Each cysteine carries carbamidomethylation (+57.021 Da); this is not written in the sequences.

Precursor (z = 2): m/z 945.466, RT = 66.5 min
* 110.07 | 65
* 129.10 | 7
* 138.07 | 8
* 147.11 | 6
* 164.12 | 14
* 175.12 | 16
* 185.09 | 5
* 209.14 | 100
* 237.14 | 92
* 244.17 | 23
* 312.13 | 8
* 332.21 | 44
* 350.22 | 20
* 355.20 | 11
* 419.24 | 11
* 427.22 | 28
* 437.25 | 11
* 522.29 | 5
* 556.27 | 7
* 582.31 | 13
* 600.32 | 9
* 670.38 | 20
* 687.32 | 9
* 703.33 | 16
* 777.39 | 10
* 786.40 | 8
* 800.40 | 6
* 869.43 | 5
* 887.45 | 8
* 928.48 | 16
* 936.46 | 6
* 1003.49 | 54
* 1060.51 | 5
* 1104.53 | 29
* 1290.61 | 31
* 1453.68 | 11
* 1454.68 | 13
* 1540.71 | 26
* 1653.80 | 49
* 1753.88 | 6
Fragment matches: 175.12 (y1 +R), 777.39 (y7), 1003.49 (y9 +PE), 1104.53 (y10 +T), 1290.61 (y11 +W), 1453.68 (y12 +Y), 1540.71 (y13 +S), 1653.80 (y14 +L), 237.14 (b2 +HV), 350.22 (b3 +L), 437.25 (b4 +S), 600.32 (b5 +Y), 786.40 (b6 +W), 887.45 (b7 +T), 332.21 (b3-H2O), 419.24 (b4-H2O), 582.31 (b5-H2O), 869.43 (b7-H2O), 209.14 (a2), 936.46 (p-H2O++), 110.07 (H immonium), 1454.68 (y12 M+1)
Candidate sequences:
- HVLSYWTPESTNQTAR (99%)
PTMs: none
Calculated mass: 1888.9068 Da
Protein's organism: Candida albicans
Stretches of unproven order: H1-V2, P8-E9, S10-A15

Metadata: The origin of the sample is Candida albicans. The sample: material: isolated mitochondria; extract: FASP trypsin digest. Enzyme: trypsin. MS/MS on LTQ Orbitrap Elite, fragmentation by HCD.